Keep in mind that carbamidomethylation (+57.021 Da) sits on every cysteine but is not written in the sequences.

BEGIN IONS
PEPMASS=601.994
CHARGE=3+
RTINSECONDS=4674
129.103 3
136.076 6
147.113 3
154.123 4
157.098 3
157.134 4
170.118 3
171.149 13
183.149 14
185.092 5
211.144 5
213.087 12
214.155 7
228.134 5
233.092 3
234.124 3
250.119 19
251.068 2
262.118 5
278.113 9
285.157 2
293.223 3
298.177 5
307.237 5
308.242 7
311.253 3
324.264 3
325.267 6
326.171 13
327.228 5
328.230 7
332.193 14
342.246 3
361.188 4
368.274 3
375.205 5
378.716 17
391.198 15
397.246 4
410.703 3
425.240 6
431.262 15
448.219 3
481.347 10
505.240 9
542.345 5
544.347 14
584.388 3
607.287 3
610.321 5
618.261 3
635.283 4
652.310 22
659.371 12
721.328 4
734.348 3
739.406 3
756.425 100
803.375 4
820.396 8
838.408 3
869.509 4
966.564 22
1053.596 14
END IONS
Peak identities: y1+ +K at 147.113; y3+ +GQ at 332.193; y4+ +V at 431.262; y5+ +I at 544.347; y6+ +D at 659.371; y7+ +P at 756.425; y7++ at 378.716; y8+ +L at 869.509; y9+ +P at 966.564; y10+ +S at 1053.596; b2+ +NY at 278.113; b3+ +L at 391.198; b4+ +N at 505.240; b5+ +F at 652.310; b7+ +VS at 838.408; y1-H2O+ at 129.103; y7-NH3+ at 739.406; b5-NH3+ at 635.283; b6-NH3+ at 734.348; b7-H2O+ at 820.396; a2+ at 250.119; VG internal at 157.098; PL-CO internal at 183.149; SP internal at 185.092; PL internal at 211.144; PD internal at 213.087; LN internal at 228.134; NF-CO internal at 234.124; NF internal at 262.118; VGQ internal at 285.157; SPL internal at 298.177; LPD internal at 326.171; NFV internal at 361.188; LNF internal at 375.205; VSPL internal at 397.246; PDIV internal at 425.240; NFVS internal at 448.219; PDIVGQ internal at 610.321; Y immonium at 136.076
Putative peptide: NYLNFVSPLPDIVGQK
ID confidence: secure, 99%
Calculated mass: 1802.9567 Da
Intensity explained: 78%
Bonds covered: 13 of 15
Protein match: Zinc finger protein 281 (ZNF281, Q9Y2X9)
Residues: 478-493

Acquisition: Sample: Homo sapiens. The sample: strain: U2OS; treatment: hydroxyurea; time: 24 h; extract: His10-SUMO-2 conjugate purification (denaturing). Peptides were produced with trypsin as the protease. For these spectra the fragmentation method was HCD.